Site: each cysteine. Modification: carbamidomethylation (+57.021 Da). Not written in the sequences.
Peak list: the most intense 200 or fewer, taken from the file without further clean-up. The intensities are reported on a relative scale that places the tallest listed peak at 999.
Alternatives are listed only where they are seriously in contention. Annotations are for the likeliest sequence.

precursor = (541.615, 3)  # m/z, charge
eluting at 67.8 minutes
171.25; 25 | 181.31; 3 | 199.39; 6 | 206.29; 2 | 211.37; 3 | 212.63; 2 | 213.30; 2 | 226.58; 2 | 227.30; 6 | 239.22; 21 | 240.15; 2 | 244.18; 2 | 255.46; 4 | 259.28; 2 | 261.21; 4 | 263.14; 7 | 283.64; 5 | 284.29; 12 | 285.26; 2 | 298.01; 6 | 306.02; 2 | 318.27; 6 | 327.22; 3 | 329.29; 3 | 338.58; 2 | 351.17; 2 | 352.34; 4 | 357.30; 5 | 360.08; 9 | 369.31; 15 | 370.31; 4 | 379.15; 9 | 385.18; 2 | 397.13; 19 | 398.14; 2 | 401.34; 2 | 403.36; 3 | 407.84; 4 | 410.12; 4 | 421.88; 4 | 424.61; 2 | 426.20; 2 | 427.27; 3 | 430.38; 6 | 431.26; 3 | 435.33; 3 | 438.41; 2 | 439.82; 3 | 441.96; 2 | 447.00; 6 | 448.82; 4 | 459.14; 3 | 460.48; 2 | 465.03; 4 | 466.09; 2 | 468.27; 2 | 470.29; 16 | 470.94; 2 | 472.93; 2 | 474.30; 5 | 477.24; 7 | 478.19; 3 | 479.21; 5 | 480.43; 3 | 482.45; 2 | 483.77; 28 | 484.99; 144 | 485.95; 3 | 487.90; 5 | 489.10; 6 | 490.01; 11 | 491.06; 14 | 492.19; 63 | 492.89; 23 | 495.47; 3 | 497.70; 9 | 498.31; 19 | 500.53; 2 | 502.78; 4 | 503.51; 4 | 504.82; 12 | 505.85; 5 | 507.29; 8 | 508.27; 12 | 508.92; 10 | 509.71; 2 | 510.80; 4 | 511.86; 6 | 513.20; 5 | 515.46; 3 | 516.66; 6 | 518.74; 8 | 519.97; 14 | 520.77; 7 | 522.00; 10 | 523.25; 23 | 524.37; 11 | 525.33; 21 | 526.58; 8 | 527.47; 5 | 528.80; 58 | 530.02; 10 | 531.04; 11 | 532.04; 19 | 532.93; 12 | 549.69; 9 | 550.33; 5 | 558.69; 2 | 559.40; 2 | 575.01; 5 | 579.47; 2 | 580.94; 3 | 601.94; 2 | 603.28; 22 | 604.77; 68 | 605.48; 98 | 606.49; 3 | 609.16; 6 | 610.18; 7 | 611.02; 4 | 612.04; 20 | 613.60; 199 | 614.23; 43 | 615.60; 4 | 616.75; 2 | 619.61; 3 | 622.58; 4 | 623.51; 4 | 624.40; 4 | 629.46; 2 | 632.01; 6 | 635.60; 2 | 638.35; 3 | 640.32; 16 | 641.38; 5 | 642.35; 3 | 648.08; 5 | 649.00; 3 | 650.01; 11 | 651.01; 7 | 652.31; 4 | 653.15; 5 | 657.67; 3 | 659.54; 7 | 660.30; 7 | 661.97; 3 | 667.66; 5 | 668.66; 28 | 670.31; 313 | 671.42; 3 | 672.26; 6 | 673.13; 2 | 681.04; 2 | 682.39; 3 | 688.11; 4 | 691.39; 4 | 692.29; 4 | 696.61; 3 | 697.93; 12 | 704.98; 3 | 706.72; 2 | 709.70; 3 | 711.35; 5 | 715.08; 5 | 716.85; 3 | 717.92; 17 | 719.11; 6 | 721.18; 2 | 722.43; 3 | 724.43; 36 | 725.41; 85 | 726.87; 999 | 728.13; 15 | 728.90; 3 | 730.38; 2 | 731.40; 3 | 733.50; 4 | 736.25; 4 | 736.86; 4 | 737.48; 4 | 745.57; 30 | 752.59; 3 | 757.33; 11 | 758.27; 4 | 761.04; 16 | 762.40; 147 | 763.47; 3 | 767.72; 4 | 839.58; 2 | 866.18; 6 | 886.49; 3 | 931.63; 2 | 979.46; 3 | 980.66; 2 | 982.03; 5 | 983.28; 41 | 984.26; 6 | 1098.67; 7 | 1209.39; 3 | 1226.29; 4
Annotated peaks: 726.87: y11(2+); 670.31: y10(2+); 613.60: y9(2+); 762.40: y12(2+); 484.99: y11(3+); 605.48: y9-NH3(2+); 604.77: y9-H2O(2+); 492.19: y7(2+); 983.28: y7; 171.25: b2; 525.33: b5; 984.26: y7+i
Putative IDs: {"VALLQDPEFYEHR(+6)": "99%"}
Mods: a heavy SILAC label on R13; Explained intensity: 62%; Backbone bonds with an ion: 6 of 12; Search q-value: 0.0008

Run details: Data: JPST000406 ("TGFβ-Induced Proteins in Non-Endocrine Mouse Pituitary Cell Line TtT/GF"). Organism of origin: Mus musculus. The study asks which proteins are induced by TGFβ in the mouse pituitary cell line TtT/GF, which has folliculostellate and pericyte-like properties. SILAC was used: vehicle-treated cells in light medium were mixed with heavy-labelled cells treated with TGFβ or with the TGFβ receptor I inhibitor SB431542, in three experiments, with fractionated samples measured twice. Sample details: strain: TtT/GF; material: cultured cells; silac mix: vehicle (light) and SB431542 TGFβ receptor I inhibitor (heavy); fraction: fraction 5. For digestion, trypsin was used. Acquired on LTQ Orbitrap. MS2 resolution: low (0.5 m/z tolerance).